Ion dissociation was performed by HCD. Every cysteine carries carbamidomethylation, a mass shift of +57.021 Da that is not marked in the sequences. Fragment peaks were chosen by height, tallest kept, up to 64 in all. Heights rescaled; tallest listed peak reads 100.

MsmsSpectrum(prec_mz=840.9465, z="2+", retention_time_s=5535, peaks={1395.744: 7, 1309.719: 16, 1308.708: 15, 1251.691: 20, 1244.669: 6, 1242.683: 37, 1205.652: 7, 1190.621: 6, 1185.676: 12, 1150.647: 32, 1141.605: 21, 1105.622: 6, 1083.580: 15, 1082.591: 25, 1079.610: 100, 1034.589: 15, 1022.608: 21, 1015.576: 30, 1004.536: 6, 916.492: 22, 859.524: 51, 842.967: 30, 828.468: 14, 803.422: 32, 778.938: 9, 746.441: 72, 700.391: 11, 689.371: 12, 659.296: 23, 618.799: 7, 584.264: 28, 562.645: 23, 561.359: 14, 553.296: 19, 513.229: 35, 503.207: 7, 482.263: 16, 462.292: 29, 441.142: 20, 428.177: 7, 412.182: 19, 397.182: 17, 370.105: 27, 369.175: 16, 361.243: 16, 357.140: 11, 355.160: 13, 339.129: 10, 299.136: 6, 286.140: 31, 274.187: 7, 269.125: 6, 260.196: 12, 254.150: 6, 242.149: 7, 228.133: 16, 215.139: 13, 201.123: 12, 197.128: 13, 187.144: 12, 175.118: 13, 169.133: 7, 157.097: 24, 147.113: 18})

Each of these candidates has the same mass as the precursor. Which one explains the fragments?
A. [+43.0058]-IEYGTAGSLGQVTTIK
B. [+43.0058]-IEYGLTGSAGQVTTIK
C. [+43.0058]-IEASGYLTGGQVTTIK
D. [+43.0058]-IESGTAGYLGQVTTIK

[+43.0058]-IESGTAGYLGQVTTIK, choice D. b and y ions matched in the spectrum: 10 for A, 9 for B, 9 for C and 15 for D.

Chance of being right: 99%
Labelled peaks:
1079.61: y10
746.44: y7
859.52: y8
513.23: b5-H2O
1150.65: y11
286.14: b2
462.29: y4
584.26: b6-H2O
157.10: b1
659.30: b7
1251.69: y12
412.18: b4-H2O
147.11: y1
1309.72: y13 M+1
361.24: y3
228.13: QV internal
1308.71: y13
561.36: y5
215.14: TI internal
355.16: b3-H2O
197.13: TI-H2O internal
689.37: y14-H2O(2+)
260.20: y2
187.14: TI-CO internal
201.12: VT internal
1395.74: y14